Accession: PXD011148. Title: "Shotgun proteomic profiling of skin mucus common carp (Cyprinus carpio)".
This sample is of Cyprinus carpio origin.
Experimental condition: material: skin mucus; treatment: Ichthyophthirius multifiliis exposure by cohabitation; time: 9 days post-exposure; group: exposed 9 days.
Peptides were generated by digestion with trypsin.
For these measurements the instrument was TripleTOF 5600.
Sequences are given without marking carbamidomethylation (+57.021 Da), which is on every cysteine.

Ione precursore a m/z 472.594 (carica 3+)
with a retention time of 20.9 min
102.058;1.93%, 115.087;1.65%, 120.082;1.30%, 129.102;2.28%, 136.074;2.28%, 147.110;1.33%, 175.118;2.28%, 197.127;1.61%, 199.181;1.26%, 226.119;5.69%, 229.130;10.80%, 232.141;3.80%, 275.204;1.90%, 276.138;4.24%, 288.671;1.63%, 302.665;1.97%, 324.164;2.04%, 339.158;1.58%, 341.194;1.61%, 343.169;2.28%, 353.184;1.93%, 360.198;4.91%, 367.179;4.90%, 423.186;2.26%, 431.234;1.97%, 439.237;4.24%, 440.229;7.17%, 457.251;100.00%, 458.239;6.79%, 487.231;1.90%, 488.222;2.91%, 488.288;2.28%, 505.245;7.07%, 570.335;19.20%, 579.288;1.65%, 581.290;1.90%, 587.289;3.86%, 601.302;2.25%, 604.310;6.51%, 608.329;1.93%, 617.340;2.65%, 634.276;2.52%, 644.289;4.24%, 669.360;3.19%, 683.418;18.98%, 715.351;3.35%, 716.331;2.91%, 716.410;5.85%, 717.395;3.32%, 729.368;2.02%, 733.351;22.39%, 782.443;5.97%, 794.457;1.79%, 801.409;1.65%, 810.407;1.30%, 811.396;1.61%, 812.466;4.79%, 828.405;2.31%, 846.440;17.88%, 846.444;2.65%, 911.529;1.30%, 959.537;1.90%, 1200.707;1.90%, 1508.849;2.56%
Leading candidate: M(ox)KTQVEILPQGR, probability 98%
Chemical formula: C60H106N18O19S; Share of listed intensity explained: 77%; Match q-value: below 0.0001
Peak identities:
175.118 y1
226.119 internal PQ
229.130 y4(2+)
232.141 y2
276.138 b2
302.665 b5(2+)
343.169 y3-NH3
360.198 y3
367.179 b6(2+)
439.237 y4-H2O
440.229 y4-NH3
457.251 y4
487.231 b4-H2O
488.222 b4-NH3
505.245 b4
570.335 y5
587.289 b5-NH3
604.310 b5
683.418 y6
715.351 b6-H2O
716.331 b6-NH3
733.351 b6
782.443 b7-CH4SO
794.457 y7-H2O
812.466 y7
846.440 b7
911.529 y8
959.537 b8